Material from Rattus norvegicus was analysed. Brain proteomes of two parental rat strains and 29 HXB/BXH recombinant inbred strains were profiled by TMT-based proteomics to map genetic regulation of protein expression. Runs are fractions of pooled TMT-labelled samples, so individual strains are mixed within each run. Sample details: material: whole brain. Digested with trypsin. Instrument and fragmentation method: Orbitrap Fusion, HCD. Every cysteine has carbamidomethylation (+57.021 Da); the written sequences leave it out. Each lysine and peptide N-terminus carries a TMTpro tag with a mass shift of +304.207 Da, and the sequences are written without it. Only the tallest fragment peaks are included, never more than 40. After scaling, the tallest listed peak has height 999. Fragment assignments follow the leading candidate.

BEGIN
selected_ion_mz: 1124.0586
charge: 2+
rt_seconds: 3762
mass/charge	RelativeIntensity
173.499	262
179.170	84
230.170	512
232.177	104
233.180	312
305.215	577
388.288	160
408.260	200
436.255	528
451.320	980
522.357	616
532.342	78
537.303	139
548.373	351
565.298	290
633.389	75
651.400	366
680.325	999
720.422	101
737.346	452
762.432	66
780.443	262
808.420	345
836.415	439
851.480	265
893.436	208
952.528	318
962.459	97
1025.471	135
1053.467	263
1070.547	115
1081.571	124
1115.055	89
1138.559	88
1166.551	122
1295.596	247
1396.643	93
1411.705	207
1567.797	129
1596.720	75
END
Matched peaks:
mz,ion
451.320,y1 +K
522.357,y2 +A
651.400,y3 +E
780.443,y4 +E
851.480,y5 +A
952.528,y6 +T
1081.571,y7 +E
1411.705,y10 +GCL
1567.797,y12 +GV
436.255,b1 +M
565.298,b2 +E
680.325,b3 +D
737.346,b4 +G
836.415,b5 +V
893.436,b6 +G
1053.467,b7 +C
1166.551,b8 +L
1295.596,b9 +E
1396.643,b10 +T
1596.720,b12 +AE
633.389,y3-H2O
762.432,y4-H2O
408.260,a1
537.303,a2
808.420,a5
1025.471,a7
1138.559,a8
1115.055,prec-H2O++
305.215,cleaved tag
Top hit: MEDGVGCLETAEEAK (99%)
Modified residues: only the fixed ones; Elemental formula: C81[13C]14H157N19[15N]4O34S2; Calculated mass: 2246.1056 Da; Backbone bonds with an ion: 14 of 14; Protein: Myosin-9 (Myh9, Q62812); Location: 1374-1388; Protein's organism: Rattus norvegicus; Measured neutral mass: 2246.103 Da; Residues whose order the peaks leave open: none